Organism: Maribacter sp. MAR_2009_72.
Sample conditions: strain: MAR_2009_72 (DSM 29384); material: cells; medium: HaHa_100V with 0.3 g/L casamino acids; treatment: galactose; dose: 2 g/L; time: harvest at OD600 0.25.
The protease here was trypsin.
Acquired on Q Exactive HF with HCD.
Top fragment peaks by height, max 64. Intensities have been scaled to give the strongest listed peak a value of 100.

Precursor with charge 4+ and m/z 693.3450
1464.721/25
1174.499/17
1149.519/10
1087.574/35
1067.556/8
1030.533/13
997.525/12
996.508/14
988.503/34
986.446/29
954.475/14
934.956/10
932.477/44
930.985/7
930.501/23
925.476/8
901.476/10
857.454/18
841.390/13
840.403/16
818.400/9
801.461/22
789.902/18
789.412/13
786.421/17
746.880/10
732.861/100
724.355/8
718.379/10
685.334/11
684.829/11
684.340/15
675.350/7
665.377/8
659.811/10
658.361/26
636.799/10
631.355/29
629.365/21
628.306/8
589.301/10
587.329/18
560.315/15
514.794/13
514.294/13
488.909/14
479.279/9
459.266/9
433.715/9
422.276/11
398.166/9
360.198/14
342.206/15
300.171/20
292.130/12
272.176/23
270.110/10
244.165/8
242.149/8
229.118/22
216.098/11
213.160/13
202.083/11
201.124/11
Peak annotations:
mz,ion
422.276,y3
925.476,y7
996.508,y8
1067.556,y9
684.340,y12++
1464.721,y13
732.861,y13++
488.909,y13+++
789.412,y14++
934.956,y17++
229.118,b2
342.206,b3
718.379,b6
1030.533,b10
589.301,y10-H2O++
724.355,y13-NH3++
201.124,a2
216.098,int. SGA
270.110,int. PGD
292.130,int. GAY
398.166,int. PGDQ
Proposed peptide: LDLVYNPSGAYLPGDQAAMEKDFKK, fairly high
Modifications: none | Molecular formula: C125H192N30O39S | Monoisotopic mass: 2769.3684 Da | Matched intensity: 34% | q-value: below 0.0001 | Stretches of unproven order: L1-D2, V4-N6, P7-S8, G9-A10, G14-Q16, M19-D22, F23-K25